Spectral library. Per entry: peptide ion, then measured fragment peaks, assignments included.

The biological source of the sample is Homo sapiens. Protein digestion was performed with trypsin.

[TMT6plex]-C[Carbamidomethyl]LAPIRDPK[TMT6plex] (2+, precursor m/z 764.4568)
105.996   7%
202.070   8%
224.919   12%
230.170   44% (whole tag)
343.174   7%
362.104   8%
390.201   18% (b1+)
473.329   100% (y2+)
503.286   14% (b2+)
574.324   31% (b3+)
935.734   9%
983.608   13%
1038.584   9%
1046.459   9%
1055.589   41% (b7+)
1212.854   9%
1369.775   9%
1370.780   44%
1372.768   13%
Confidence: firm, 98%